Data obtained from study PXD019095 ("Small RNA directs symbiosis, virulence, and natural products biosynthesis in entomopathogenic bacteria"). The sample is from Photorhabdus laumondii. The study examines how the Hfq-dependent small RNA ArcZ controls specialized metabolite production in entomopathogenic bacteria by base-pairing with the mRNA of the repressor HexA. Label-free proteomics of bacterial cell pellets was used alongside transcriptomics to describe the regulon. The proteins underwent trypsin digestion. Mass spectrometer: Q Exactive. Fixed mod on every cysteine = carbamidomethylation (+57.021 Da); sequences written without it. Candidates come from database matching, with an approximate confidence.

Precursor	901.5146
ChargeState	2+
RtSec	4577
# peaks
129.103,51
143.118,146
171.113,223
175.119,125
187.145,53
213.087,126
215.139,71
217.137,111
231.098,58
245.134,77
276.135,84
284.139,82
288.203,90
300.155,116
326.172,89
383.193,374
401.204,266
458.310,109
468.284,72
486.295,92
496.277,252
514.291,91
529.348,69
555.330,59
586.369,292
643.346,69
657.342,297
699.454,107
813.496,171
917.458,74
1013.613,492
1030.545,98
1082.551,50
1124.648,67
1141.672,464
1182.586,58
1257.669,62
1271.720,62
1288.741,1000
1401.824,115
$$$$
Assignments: y1+ +R 175.119, y2+ +I 288.203, y4+ +GI 458.310, y5+ +A 529.348, y6+ +G 586.369, y7+ +L 699.454, y8+ +N 813.496, y10+ +IS 1013.613, y11+ +Q 1141.672, y12+ +F 1288.741, y13+ +I 1401.824, b2+ +GL 171.113, b3+ +E 300.155, b4+ +T 401.204, b5+ +I 514.291, y11-NH3+ 1124.648, y12-NH3+ 1271.720, b4-H2O+ 383.193, b5-H2O+ 496.277, b6-H2O+ 643.346, a2+ 143.118, a5+ 486.295, internal TI-CO 187.145, internal ET-H2O 213.087, internal TI 215.139, internal ET 231.098, internal FQ 276.135
Best candidate: GLETIFQISNLGAGIIR
Confidence in the match: 0.99
Chemical formula: C81H136N22O24; Precursor error: +2.7 ppm; Bonds covered: 13 of 16; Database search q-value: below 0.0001; Taxon: Photorhabdus laumondii